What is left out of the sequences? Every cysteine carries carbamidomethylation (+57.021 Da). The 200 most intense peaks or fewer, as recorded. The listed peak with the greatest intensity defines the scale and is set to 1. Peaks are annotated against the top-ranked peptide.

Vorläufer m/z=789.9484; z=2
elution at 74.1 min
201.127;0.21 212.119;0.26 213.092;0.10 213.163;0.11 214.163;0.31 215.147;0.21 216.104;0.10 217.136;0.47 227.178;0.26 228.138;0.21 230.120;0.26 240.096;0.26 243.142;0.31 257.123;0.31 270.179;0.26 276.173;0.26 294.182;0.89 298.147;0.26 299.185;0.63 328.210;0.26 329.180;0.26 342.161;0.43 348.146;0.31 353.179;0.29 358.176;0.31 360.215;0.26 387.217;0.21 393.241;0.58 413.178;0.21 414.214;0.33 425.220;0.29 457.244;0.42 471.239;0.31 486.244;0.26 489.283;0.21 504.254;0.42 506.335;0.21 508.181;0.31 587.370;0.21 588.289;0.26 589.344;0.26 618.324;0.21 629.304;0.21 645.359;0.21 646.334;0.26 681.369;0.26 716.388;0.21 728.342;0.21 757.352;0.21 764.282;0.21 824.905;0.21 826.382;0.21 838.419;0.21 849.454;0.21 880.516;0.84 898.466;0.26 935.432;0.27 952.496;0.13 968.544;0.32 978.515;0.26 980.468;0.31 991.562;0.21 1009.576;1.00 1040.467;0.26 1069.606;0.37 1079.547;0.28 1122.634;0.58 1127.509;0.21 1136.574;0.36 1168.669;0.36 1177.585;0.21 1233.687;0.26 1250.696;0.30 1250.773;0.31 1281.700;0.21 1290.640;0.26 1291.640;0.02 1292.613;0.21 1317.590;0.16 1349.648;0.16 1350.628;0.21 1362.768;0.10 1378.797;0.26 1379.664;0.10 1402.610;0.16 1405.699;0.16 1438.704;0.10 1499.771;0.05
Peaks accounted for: y2 294.182; y4 506.335; y8 880.516; y9 1009.576; y10 1122.634; y11 1250.696; y12 1378.797; b2 201.127; b3 329.180; b4 457.244; y2-H2O 276.173; y9-H2O 991.562; y11-NH3 1233.687; b6-H2O 681.369
ID: VTQQLEGAFVLVFK, probability 99%
Mods: none; Molecular formula: C75H119N17O20; Theoretical neutral mass: 1577.8817 Da; Explained intensity: 24%; Bonds covered: 7 of 13; Precursor neutral mass: 1577.882 Da; Order not shown by the fragments: V1-T2, G7-V10, L11-V12, F13-K14

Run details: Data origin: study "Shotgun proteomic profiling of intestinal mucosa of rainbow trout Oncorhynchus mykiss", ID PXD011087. Source organism: Oncorhynchus mykiss. Rainbow trout were bath-exposed to Yersinia ruckeri biotype 1 (CSF007-82) or biotype 2 (A7959-11), or mock-exposed to sterile broth, and the posterior intestinal mucosa was sampled to profile proteome changes. Pools of three fish form three biological replicates per group; these runs are the information-dependent acquisition runs at 3 days post exposure. The sample: material: posterior intestinal mucosa; treatment: Yersinia ruckeri biotype 1 (CSF007-82) bath exposure; time: 3 days post exposure; extract: FASP tryptic digest. Proteins were proteolysed with trypsin. The experiment used TripleTOF 5600 as its mass spectrometer.